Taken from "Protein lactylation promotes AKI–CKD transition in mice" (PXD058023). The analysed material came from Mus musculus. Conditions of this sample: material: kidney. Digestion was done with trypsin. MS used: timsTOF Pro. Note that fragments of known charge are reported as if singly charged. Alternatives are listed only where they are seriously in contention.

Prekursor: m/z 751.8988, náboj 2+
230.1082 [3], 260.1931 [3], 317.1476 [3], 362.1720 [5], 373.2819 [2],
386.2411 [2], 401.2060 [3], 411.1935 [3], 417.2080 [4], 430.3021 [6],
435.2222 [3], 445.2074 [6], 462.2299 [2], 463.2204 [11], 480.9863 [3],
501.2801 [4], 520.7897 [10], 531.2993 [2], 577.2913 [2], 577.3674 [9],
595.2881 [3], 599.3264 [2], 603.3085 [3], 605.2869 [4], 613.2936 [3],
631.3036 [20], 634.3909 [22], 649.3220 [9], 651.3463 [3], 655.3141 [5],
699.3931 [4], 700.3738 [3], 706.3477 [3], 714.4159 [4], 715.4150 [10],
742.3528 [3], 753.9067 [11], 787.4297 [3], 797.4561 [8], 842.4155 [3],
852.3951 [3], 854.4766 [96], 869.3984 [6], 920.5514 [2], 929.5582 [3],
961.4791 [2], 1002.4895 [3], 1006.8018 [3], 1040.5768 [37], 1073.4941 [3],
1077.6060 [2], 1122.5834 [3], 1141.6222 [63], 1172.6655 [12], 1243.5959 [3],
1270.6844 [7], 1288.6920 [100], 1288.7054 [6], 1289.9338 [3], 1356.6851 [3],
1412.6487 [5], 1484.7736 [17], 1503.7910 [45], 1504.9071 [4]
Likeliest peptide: DVFTK(cm)GYGFGLIK
Reliability: 75%
Measured neutral mass: 1501.783 Da
Interpreted peaks: y2 = 260.1931; b3 = 362.1720; y3 = 373.2819; y4 = 430.3021; a4 = 435.2222; b4-H2O = 445.2074; b4 = 463.2204; y9++ = 520.7897; y5 = 577.3674; b11-H2O++ = 613.2936; b5-H2O = 631.3036; y6 = 634.3909; b5 = 649.3220; b6 = 706.3477; y7 = 797.4561; y8 = 854.4766; b7 = 869.3984; y9 = 1040.5768; b9 = 1073.4941; y10 = 1141.6222; b11 = 1243.5959; y11-H2O = 1270.6844; y11 = 1288.6920; b12 = 1356.6851